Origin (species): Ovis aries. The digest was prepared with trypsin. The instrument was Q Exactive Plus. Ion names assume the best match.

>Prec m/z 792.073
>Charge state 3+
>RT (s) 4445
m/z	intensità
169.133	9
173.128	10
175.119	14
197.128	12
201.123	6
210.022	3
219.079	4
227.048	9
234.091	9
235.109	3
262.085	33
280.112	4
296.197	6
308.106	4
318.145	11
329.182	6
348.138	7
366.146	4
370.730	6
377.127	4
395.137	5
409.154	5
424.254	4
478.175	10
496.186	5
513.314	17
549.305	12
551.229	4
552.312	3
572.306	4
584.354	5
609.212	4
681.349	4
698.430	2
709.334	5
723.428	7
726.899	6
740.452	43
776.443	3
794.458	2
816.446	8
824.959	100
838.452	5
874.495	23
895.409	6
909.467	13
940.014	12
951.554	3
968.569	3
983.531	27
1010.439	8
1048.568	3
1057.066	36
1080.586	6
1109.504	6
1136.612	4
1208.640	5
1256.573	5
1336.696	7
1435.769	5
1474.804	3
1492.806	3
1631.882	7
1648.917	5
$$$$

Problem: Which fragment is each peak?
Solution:
internal-VP-CO: 169.133
y1: 175.119
internal-VP: 197.128
internal-SM: 219.079
a2: 234.091
internal-FS: 235.109
b2: 262.085
internal-C[+57.0215]F-CO: 280.112
internal-VPV: 296.197
internal-C[+57.0215]F: 308.106
internal-FSM-H2O: 348.138
internal-FSM: 366.146
y6²⁺: 370.730
internal-C[+57.0215]FS-H2O: 377.127
internal-C[+57.0215]FS: 395.137
b3: 409.154
internal-PVVQ: 424.254
b4-H2O: 478.175
b4: 496.186
y4: 513.314
y9²⁺: 549.305
internal-PVVQQ: 552.312
b5-H2O: 609.212
y6-NH3: 723.428
y12²⁺: 726.899
y6: 740.452
y14-NH3²⁺: 816.446
y14²⁺: 824.959
y7-NH3: 838.452
y15²⁺: 874.495
y16²⁺: 940.014
y8: 968.569
y17²⁺: 983.531
y18²⁺: 1057.066
y9-NH3: 1080.586
y10-NH3: 1208.640
y11-NH3: 1336.696
y12-NH3: 1435.769
y14-NH3: 1631.882
y14: 1648.917

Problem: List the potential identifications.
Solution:
  TC[+57.0215]FSMVPVVQQELDARPQLR: 0.99

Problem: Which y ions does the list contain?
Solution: y1, y4, y6, y8, y9, y12, y14, y15, y16, y17 and y18.

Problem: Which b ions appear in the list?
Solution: b2, b3 and b4.

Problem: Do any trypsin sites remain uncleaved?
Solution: Count: 0.